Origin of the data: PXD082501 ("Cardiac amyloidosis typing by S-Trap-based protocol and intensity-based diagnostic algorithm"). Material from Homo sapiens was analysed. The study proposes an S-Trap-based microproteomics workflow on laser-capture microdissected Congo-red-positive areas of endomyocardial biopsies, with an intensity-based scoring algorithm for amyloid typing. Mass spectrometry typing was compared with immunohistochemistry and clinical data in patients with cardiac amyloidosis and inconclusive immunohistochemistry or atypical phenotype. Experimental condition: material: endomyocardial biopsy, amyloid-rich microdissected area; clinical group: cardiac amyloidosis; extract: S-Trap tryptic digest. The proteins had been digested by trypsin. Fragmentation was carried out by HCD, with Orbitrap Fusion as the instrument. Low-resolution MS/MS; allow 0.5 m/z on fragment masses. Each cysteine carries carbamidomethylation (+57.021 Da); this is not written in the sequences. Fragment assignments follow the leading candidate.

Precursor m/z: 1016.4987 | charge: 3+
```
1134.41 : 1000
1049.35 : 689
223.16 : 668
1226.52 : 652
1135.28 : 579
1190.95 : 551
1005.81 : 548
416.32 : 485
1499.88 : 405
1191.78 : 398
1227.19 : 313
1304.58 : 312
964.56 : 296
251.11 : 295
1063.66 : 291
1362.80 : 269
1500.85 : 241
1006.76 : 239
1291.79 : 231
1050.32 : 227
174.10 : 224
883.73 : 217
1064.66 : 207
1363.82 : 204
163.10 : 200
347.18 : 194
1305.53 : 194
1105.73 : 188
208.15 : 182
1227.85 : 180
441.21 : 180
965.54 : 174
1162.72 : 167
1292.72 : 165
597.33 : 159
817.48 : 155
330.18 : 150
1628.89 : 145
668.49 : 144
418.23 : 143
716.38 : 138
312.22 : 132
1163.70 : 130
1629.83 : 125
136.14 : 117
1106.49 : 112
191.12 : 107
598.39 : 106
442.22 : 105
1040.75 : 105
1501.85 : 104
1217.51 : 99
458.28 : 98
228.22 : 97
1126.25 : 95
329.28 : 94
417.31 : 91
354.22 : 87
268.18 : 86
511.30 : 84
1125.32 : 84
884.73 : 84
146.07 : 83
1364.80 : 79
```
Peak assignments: 1134.41 (y21++), 1049.35 (y19++), 223.16 (a2+), 1226.52 (y23++), 1190.95 (y22++), 1005.81 (y18++), 416.32 (y4+), 1499.88 (y14+), 964.56 (y9+), 251.11 (b2+), 1063.66 (y10+), 1362.80 (y13+), 1500.85 (y14+ isotope), 1291.79 (y12+), 883.73 (y16++), 1064.66 (y10+ isotope), 1363.82 (y13+ isotope), 1105.73 (y20++), 441.21 (a3+), 965.54 (y9+ isotope), 1162.72 (y11+), 1292.72 (y12+ isotope), 597.33 (b4+), 817.48 (y8+), 1628.89 (y15+), 668.49 (b5+), 716.38 (y7+), 1163.70 (y11+ isotope), 1629.83 (y15+ isotope), 136.14 (immonium Y), 329.28 (y3+), 417.31 (y4+ isotope), 1125.32 (y21-H2O++)
Rank 1: SYW[Dioxidation]KALGISPFHEHAEVVFTANDSGPR
Confidence in the match: more likely than not
Observed mass: 3046.474 Da